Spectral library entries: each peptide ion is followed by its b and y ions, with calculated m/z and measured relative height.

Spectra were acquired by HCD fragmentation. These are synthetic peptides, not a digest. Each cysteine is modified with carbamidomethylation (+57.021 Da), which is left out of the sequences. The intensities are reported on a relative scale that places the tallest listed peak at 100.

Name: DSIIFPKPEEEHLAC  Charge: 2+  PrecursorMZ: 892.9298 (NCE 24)
179.048/8 (y1)
203.066/1 (b2)
250.086/7 (y2)
316.150/35 (b3)
363.170/8 (y3)
429.234/41 (b4)
500.229/9 (y4)
556.756/2 (y9(2+))
576.303/14 (b5)
605.282/15 (y10(2+))
629.271/6 (y5)
673.356/2 (b6)
678.816/33 (y11(2+))
711.849/77 (b12(2+))
735.358/18 (y12(2+))
758.314/3 (y6)
768.391/89 (b13(2+))
791.900/4 (y13(2+))
801.451/1 (b7)
803.909/100 (b14(2+))
835.416/12 (y14(2+))
887.356/1 (y7)
984.409/14 (y8)
1027.546/2 (b9)
1112.504/5 (y9)
1156.589/4 (b10)
1209.557/55 (y10)
1285.631/10 (b11)
1356.625/22 (y11)
1422.690/8 (b12)
1469.709/4 (y12)
1535.774/3 (b13)

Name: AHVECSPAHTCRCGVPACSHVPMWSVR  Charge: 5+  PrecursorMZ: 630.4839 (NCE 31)
175.119/6 (y1)
209.103/36 (b2)
308.172/9 (b3)
361.219/2 (y3)
388.200/20 (y6(2+))
437.214/1 (b4)
437.734/1 (y7(2+))
541.891/1 (b14(3+))
545.740/1 (b10(2+))
547.299/13 (y4)
574.913/5 (b15(3+))
607.264/3 (b16(3+))
678.339/9 (y5)
684.277/10 (b6)
684.287/10 (b18(3+))
713.298/7 (b19(3+))
713.840/6 (y12(2+))
720.662/1 (y18(3+))
758.984/6 (b20(3+))
766.348/1 (y19(3+))
775.392/100 (y6)
822.378/5 (y21(3+))
851.389/3 (y22(3+))
852.367/5 (b8)
861.867/8 (b15(2+))
874.460/8 (y7)
904.733/2 (y23(3+))
1025.927/2 (b18(2+))
1026.456/1 (y26(3+))
1069.443/4 (b19(2+))

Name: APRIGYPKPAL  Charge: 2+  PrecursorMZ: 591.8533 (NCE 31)
132.102/2 (y1)
169.097/24 (b2)
203.139/4 (y2)
300.192/64 (y3)
325.198/3 (b3)
378.214/3 (b7(2+))
428.287/1 (y4)
490.787/14 (b9(2+))
495.304/2 (b5)
525.340/3 (y5)
526.306/6 (b10(2+))
658.367/30 (b6)
755.420/3 (b7)
883.515/100 (b8)